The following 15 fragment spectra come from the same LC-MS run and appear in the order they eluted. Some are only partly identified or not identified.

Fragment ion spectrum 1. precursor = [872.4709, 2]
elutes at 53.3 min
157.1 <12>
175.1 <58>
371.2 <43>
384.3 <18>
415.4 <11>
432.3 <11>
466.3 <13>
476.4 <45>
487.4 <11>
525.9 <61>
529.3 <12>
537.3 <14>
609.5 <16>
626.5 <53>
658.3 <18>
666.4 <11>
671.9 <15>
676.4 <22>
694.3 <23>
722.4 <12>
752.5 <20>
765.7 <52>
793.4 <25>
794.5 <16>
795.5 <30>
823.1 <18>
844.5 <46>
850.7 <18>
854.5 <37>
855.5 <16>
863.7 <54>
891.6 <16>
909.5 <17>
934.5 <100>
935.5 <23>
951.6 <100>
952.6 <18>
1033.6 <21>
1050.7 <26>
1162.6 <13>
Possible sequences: {"VGGSTYQ(deam)VPVEVRPVR": "99%"}
Peak assignments:
y8: 951.6
y8-NH3: 934.5
y9++: 525.9
y1: 175.1
prec-H2O++: 863.7
y5: 626.5
y8++: 476.4
y3: 371.2
y7: 854.5
y9: 1050.7
b8: 793.4
b7: 694.3
y8-NH3 M+1: 935.5
b7-H2O: 676.4
y9-NH3: 1033.6
y15++: 823.1
y8 M+1: 952.6
b5-H2O: 384.3
b8 M+1: 794.5
y7 M+1: 855.5
y5-NH3: 609.5
y11++: 671.9
a6: 537.3
y10-NH3: 1162.6
b2: 157.1
y12++: 722.4
a7: 666.4

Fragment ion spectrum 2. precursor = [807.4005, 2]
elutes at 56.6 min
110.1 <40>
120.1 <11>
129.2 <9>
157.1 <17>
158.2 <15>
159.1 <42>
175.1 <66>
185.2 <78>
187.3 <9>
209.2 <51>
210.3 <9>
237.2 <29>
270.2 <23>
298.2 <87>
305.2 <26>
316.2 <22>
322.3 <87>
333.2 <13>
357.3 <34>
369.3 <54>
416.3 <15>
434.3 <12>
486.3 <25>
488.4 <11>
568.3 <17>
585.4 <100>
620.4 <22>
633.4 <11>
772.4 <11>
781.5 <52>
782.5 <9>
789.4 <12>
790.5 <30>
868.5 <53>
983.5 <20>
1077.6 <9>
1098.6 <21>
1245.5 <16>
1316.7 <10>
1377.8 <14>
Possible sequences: {"(+26)-TGIAFDDSPVPAQNR": "85%"}
Peak assignments:
y5: 585.4
b3: 298.2
b2: 185.2
y1: 175.1
b4: 369.3
y8: 868.5
y7: 781.5
a3: 270.2
y10: 1098.6
y9: 983.5
y5-NH3: 568.3
a2 or y1-H2O: 157.1
y11: 1245.5
imm F: 120.1
y4 or a5: 488.4
y12: 1316.7
y7 M+1: 782.5

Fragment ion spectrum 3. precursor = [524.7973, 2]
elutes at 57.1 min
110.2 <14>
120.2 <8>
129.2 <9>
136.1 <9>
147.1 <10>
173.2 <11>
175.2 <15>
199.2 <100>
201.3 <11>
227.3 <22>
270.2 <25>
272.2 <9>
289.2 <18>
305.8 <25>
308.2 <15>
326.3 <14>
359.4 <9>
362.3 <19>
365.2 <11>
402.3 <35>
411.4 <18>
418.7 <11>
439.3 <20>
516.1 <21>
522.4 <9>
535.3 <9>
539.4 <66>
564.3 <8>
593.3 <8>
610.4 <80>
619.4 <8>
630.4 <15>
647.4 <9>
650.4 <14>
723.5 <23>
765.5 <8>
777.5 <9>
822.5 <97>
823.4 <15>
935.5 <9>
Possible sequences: {"Q(-nh3)TLLAHLNR": "70%"}
Peak assignments:
y5: 610.4
y4: 539.4
y3: 402.3
y4++: 270.2
y5++: 305.8
y6: 723.5
prec-H2O++: 516.1
b4: 439.3
y6++: 362.3
a4: 411.4
y2: 289.2
b3-H2O: 308.2
b6-NH3: 630.4
y1: 175.2
b3: 326.3
imm H: 110.2
y7++: 418.7
y2-NH3: 272.2
b6: 647.4
y4-NH3: 522.4
y5-NH3: 593.3
a6: 619.4

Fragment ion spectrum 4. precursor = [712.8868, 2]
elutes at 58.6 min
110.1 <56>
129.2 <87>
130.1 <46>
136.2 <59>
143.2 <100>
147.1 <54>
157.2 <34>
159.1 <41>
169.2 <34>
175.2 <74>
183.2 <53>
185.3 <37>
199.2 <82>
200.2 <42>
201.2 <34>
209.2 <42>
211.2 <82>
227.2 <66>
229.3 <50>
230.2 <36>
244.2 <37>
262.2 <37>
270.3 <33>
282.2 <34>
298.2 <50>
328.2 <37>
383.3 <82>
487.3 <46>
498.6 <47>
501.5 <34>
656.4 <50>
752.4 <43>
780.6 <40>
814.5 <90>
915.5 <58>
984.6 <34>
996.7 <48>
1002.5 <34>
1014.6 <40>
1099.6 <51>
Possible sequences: unknown

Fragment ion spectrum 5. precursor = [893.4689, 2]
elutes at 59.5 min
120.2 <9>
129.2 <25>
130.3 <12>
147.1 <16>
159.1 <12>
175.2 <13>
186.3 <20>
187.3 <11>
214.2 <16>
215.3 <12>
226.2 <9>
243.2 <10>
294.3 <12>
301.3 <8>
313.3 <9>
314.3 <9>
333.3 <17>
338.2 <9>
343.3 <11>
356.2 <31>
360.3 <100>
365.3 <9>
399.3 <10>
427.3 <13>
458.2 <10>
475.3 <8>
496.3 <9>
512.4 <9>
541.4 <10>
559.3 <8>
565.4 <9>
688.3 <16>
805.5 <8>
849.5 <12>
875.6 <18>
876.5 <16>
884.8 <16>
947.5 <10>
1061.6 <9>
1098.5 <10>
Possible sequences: {"KNLGVNVNLENQEWK as its M+1 isotope": "90%"}
Peak assignments:
b3: 356.2
y1-H2O: 129.2
y2: 333.3
y1: 147.1
imm W: 159.1
b10++: 541.4
b2: 243.2
b5: 512.4
b2-NH3: 226.2
b3-H2O: 338.2

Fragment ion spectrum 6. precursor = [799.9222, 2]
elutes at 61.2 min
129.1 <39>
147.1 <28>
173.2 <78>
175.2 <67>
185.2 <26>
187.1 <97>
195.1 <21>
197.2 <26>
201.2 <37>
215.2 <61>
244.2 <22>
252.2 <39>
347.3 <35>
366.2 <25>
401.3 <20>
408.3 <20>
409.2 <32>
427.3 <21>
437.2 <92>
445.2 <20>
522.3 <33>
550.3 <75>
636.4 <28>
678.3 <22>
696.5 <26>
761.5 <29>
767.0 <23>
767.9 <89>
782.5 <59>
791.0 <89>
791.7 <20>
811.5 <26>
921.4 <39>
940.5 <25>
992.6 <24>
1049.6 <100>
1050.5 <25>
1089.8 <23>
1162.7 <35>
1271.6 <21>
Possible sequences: {"GH(cam)NALGATALAQVYR": "60%", "(cam)-GHNALGATALAQVYR": "15%"}
Same sequence; the site is what is uncertain.
Peak assignments, assuming the first:
y10: 1049.6
b4 or y3: 437.2
prec-H2O++: 791.0
b5: 550.3
y1: 175.2
y8: 921.4
b2: 252.2
y11: 1162.7
a5: 522.3
a4: 409.2
b8-H2O: 761.5
y5: 636.4
b3: 366.2
y10 M+1: 1050.5
y9: 992.6
b7: 678.3

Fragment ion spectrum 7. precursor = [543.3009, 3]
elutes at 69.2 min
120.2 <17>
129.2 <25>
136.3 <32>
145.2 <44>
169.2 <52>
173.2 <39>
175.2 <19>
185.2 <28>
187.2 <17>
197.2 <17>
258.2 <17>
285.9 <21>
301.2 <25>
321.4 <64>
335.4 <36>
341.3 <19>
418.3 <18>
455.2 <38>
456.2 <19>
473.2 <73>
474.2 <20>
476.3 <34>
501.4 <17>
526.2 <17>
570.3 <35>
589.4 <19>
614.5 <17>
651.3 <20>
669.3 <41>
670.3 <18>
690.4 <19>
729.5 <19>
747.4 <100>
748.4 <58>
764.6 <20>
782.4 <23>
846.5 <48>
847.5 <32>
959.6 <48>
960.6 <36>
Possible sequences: {"TAN(deam)GQPVLVGTISIEK": "90%", "TANGQ(deam)PVLVGTISIEK": "10%"}
Same sequence; the site is what is uncertain.
Peak assignments, assuming the first:
y7: 747.4
b5: 473.2
y7 M+1: 748.4
y8: 846.5
y9: 959.6
a2: 145.2
b7: 669.3
b2: 173.2
b5-H2O: 455.2
y9 M+1: 960.6
b6: 570.3
y4: 476.3
y8 M+1: 847.5
y1-H2O: 129.2
b8: 782.4
b7-H2O: 651.3
b5 M+1: 474.2
y6: 690.4
y5: 589.4
y7-H2O: 729.5
b7 M+1: 670.3
y2-H2O: 258.2

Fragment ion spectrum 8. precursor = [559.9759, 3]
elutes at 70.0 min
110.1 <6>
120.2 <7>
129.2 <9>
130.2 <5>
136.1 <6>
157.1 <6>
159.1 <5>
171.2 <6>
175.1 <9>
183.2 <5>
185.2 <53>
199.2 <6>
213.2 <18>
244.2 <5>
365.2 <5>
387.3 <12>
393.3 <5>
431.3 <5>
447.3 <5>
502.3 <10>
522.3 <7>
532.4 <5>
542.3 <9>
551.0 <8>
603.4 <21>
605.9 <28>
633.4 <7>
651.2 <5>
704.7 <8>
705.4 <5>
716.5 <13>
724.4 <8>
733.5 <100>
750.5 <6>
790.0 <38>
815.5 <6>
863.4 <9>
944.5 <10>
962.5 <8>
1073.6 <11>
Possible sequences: {"VLGPTHEEVITDLVR": "99%"}
Peak assignments:
y13++: 733.5
a2: 185.2
y14++: 790.0
y10++: 605.9
y5: 603.4
b2: 213.2
y6: 716.5
y3: 387.3
y9: 1073.6
y4: 502.3
y8 or b9-H2O: 944.5
y1: 175.1
b8: 863.4
b9: 962.5
y13-H2O++: 724.4
y7: 815.5
imm H: 110.1
y1-H2O: 157.1

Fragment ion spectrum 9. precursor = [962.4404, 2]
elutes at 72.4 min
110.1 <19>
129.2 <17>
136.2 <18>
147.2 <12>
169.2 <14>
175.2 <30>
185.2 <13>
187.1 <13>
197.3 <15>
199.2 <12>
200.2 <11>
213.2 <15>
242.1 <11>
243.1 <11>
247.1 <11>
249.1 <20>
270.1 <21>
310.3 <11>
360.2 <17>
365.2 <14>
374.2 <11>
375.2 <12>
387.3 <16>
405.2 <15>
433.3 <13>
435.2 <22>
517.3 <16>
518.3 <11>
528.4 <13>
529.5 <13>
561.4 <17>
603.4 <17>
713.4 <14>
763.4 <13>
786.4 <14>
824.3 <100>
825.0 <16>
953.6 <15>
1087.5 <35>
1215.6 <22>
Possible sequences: {"EFPN(deam)GYGAGSTEYYVLR": "75%"}
Peak assignments:
y15++: 824.3
y9: 1087.5
y1: 175.2
y11: 1215.6
a2: 249.1
imm Y: 136.2
y3: 387.3
prec-H2O++: 953.6
y5: 713.4
b5-H2O: 528.4
b3: 374.2

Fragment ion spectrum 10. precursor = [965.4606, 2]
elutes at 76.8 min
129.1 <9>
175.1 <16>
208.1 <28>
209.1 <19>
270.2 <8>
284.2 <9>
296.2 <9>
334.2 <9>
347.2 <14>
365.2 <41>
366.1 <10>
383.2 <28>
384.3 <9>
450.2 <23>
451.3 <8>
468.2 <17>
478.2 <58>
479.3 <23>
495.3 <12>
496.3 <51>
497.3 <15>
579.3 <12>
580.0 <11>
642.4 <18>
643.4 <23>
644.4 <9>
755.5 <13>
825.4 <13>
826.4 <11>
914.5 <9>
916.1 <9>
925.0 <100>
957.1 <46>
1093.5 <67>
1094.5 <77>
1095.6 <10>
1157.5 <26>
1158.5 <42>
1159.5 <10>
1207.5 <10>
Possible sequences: {"QPSSLFIPM(ox)AW(diox)QSFSR": "40%"}
Peak assignments:
y4-H2O: 478.2
y4: 496.3
b2-H2O: 208.1
b4-NH3: 383.2
y9: 1157.5
b6-NH3: 643.4
b6-H2O: 642.4
y1: 175.1
y4 M+1: 497.3
b7-H2O: 755.5
y6-NH3: 825.4
b5-H2O: 495.3
y9++: 579.3
b6-NH3 M+1: 644.4
b3-NH3: 296.2
b4-NH3 M+1: 384.3

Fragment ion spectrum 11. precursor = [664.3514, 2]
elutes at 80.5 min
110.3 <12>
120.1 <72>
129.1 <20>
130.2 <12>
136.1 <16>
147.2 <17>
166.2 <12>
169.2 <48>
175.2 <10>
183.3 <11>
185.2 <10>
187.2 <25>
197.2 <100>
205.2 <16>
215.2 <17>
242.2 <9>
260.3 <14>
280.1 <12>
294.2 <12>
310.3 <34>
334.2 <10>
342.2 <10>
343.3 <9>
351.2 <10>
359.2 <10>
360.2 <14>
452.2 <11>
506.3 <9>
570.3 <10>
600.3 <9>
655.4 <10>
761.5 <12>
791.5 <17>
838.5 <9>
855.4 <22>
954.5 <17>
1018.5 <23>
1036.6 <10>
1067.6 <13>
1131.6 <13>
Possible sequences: {"(+26)-VALYGIDYLM(ox)K": "80%"}
Peak assignments:
b2: 197.2
a2: 169.2
b3: 310.3
y8: 1018.5
y7: 855.4
y1-H2O: 129.1
y1: 147.2
imm Y: 136.1
y9: 1131.6
y2: 294.2
prec-H2O++: 655.4
y4: 570.3
y7-NH3: 838.5

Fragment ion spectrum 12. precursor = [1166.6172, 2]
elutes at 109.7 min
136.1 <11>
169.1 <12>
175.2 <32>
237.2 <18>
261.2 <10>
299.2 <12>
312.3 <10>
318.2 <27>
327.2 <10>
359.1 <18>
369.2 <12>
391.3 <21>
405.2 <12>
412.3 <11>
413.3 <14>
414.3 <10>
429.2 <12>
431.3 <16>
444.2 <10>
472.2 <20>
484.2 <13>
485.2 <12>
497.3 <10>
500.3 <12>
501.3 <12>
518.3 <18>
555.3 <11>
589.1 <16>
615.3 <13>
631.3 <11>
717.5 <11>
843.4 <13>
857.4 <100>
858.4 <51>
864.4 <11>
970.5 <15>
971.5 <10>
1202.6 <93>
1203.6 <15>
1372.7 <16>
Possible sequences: {"VW(diox)LSAQSGVGIPQLFQALTER": "85%"}
Peak assignments:
y10: 1202.6
y1: 175.2
b2: 318.2
b4 or y4: 518.3
b3: 431.3
b5 or y5: 589.1
y12: 1372.7
y10 M+1: 1203.6
b3-H2O: 413.3
b8-H2O: 843.4
y3: 405.2
b4-H2O or y4-H2O: 500.3
y6 or b6: 717.5
y7: 864.4

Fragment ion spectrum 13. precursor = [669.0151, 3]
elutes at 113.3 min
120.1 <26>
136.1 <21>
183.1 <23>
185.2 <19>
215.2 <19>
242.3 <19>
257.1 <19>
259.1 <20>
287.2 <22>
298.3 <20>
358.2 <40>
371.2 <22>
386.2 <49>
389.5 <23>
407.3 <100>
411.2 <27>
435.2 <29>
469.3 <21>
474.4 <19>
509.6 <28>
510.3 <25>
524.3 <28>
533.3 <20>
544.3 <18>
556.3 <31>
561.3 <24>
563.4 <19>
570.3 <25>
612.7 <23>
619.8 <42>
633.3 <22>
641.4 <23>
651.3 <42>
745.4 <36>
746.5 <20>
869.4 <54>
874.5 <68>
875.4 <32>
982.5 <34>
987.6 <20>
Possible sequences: {"(ac)-MLVFGQDNAIEALTEAIK": "40%"}
Peak assignments:
y8: 874.5
b3: 386.2
a3: 358.2
y7: 745.4
y8 M+1: 875.4
b9++: 509.6
imm F: 120.1
y5: 561.3
b2: 287.2
a2: 259.1
y7 M+1: 746.5
y9: 987.6
b4: 533.3
b8++: 474.4
y5-NH3: 544.3

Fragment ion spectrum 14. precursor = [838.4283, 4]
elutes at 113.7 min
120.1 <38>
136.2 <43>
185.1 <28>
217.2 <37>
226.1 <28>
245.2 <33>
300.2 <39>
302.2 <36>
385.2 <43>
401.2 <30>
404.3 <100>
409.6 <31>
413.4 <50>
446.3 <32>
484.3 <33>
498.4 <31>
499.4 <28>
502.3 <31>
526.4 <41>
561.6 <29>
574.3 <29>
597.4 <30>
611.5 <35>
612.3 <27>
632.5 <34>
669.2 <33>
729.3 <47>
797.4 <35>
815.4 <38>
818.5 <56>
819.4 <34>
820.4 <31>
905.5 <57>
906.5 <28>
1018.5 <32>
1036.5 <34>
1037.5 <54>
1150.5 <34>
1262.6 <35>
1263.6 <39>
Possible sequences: {"GTGTEAGIQPQYGVPFGVTLNPFLSPFGLPC(cam)K as its M+1 isotope": "90%"}
Peak assignments:
y3: 404.3
y8: 905.5
y7: 818.5
imm Y: 136.2
b9: 815.4
imm F: 120.1
b9-H2O: 797.4
y11: 1262.6
y7 M+1: 819.4
b5: 446.3
y9: 1018.5
y5 or b7: 574.3
y8 M+1: 906.5

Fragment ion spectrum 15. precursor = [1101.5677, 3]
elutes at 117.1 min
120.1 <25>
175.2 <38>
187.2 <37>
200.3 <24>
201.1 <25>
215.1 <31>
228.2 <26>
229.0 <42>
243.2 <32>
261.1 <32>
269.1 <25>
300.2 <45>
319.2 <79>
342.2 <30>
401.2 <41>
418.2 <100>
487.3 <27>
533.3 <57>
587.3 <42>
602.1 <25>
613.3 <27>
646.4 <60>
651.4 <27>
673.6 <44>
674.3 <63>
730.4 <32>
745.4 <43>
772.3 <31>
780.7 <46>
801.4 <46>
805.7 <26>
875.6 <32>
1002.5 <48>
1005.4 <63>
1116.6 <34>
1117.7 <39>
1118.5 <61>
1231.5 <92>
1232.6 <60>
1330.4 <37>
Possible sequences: {"DLSDRLTGFLNNITLGELVNN(deam)QEVLDVSGR": "50%", "DLSDRLTGFLNNITLGELVN(deam)NQEVLDVSGR": "45%"}
Same sequence; the site is what is uncertain.
Peak assignments, assuming the first:
y4: 418.2
y11: 1231.5
y3: 319.2
b12++: 674.3
b9: 1005.4
b10: 1118.5
y6: 646.4
y5: 533.3
y9: 1002.5
b7: 801.4
y7: 745.4
b5: 587.3
b2: 229.0
b7++ or y4-NH3: 401.2
y10: 1117.7
y1: 175.2
y12: 1330.4
b13++: 730.4
imm F: 120.1
a2: 201.1

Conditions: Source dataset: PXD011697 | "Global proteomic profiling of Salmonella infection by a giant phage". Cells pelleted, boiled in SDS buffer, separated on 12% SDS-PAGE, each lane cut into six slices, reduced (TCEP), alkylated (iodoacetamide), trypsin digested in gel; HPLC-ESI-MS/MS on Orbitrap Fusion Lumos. Sample conditions: organism: Salmonella enterica serovar Typhimurium; material: cells; medium: M9CA medium with glucose. The digestion used trypsin. The instrument was Orbitrap Fusion Lumos. Fragment m/z values are accurate only to about 0.5.